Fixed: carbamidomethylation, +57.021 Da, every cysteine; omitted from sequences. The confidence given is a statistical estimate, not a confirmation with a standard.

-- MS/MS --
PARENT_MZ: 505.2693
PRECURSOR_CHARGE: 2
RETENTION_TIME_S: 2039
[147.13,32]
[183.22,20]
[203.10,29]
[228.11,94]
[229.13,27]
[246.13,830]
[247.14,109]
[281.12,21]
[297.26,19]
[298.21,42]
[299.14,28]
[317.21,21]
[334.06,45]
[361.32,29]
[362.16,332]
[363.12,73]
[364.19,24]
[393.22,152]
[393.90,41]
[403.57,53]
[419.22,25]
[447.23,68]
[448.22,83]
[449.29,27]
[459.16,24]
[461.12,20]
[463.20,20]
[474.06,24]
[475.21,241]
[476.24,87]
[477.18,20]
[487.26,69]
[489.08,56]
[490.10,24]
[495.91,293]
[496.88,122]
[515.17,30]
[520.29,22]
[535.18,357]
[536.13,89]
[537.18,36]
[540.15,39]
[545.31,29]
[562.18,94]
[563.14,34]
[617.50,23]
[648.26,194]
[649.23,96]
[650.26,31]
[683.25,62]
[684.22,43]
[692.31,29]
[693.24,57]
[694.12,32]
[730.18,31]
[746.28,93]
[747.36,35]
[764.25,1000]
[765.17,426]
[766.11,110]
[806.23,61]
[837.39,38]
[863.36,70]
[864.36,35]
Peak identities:
m/z 147.13: y1
m/z 228.11: y2-18
m/z 246.13: y2
m/z 334.06: a3
m/z 362.16: b3
m/z 363.12: b3+i
m/z 393.22: y7(2+)
m/z 447.23: a4
m/z 448.22: y4
m/z 449.29: y4+i
m/z 475.21: b4
m/z 476.24: b4+i
m/z 535.18: y5
m/z 536.13: y5+i
m/z 562.18: b5
m/z 563.14: b5+i
m/z 648.26: y6
m/z 746.28: b7-18
m/z 764.25: b7
m/z 765.17: b7+i
m/z 863.36: b8
m/z 864.36: b8+i
Possible peptides:
  (pyro)-QIHLSSDVK	0.99
Modified residues: cyclisation to pyroglutamate on the N-terminus
Molecular formula: C44H72N12O15
Theoretical neutral mass: 1008.5240 Da
Precursor mass error: +0.0 ppm
Cleavages seen: 6 of 8
Order not shown by the fragments: Q1-I2, S6-D7

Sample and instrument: The proteins underwent trypsin digestion. Fragmented by CID. Expect fragment mass errors of up to 0.5 m/z.